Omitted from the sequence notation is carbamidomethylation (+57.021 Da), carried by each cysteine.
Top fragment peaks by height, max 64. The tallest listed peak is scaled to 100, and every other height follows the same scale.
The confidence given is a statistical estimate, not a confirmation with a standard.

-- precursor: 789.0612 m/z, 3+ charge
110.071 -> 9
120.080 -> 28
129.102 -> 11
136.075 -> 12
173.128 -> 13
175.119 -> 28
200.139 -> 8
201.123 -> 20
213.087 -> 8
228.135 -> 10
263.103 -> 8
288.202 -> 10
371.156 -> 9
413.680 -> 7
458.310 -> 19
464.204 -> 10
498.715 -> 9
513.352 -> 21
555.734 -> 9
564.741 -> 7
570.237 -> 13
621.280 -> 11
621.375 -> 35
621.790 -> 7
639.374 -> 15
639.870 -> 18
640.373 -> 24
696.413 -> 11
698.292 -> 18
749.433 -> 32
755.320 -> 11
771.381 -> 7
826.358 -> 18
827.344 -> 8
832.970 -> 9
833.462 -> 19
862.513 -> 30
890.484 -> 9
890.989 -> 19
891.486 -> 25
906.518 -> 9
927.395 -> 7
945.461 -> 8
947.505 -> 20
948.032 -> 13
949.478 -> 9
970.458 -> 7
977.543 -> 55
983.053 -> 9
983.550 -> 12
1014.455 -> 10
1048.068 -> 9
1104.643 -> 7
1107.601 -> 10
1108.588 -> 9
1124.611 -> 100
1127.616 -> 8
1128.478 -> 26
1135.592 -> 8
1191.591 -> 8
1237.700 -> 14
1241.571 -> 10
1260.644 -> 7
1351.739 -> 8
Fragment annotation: 175.119 = y(1)+ +R | 288.202 = y(2)+ +L | 458.310 = y(4)+ +GL | 621.375 = y(5)+ +Y | 749.433 = y(6)+ +Q | 862.513 = y(7)+ +L | 977.543 = y(8)+ +D | 1124.611 = y(9)+ +F | 1237.700 = y(10)+ +I | 1351.739 = y(11)+ +N | 570.237 = b(5)+ | 698.292 = b(6)+ +Q | 755.320 = b(7)+ +G | 826.358 = b(8)+ +A | 413.680 = b(8)++ | 927.395 = b(9)+ +T | 464.204 = b(9)++ | 1128.478 = b(11)+ +SN | 564.741 = b(11)++ | 1241.571 = b(12)+ +I | 621.280 = b(12)++ | 1107.601 = y(9)-NH3+ | 498.715 = b(10)-H2O++ | 555.734 = b(11)-H2O++ | 200.139 = int. NI-CO | 228.135 = int. NI | 263.103 = int. FD | 110.071 = immonium H | 120.080 = immonium F | 136.075 = immonium Y
Call: M[Oxidation]HDGLQGATSNIFDLQYGLLR
Estimated confidence: 0.99
Intensity explained: 59%
Bond coverage: 15 of 20
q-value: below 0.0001
Species: Toxoplasma gondii

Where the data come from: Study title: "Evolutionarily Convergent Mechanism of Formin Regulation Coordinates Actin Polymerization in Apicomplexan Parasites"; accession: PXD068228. The biological material was derived from Toxoplasma gondii ME49. Sample details: strain: ME49; extract: in-gel tryptic digest. For digestion, trypsin was used. Measured on Orbitrap Eclipse.